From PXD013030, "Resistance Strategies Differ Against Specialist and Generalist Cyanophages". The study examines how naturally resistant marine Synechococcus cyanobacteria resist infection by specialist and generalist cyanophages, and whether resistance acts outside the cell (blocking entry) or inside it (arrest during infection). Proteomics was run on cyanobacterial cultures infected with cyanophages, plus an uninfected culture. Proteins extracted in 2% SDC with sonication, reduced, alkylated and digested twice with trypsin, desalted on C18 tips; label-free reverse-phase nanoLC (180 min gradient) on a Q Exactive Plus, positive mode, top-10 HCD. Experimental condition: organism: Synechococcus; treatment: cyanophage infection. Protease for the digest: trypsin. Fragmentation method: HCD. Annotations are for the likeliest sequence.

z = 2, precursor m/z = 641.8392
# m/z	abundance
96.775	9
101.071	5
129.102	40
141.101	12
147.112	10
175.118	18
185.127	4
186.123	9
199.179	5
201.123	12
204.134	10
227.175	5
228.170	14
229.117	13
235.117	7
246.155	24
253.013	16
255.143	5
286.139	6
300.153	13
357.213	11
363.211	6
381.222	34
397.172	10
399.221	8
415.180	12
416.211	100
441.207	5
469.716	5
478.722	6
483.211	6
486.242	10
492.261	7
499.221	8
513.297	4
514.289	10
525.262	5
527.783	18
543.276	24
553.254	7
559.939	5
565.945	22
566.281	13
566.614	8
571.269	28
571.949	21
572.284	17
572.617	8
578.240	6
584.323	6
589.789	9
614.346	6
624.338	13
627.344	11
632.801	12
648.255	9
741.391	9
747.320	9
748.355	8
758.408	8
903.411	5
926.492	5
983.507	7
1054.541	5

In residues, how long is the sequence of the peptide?
12 residues.

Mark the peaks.
y(1) +K 147.112
y(6) 627.344
y(7) +N 741.391
y(8) +K[Carbamidomethyl] 926.492
y(9) +G 983.507
y(9) 2+ 492.261
y(10) +A 1054.541
y(10) 2+ 527.783
y(11) 2+ +L 584.323
b(2) +DL 229.117
b(3) +A 300.153
y(1)-H2O 129.102
y(4)-NH3 399.221
b(5)-NH3 525.262
a(2) 201.123

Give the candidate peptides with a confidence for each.
DLAGK[Carbamidomethyl]NPNPTAK
Reliability: 90%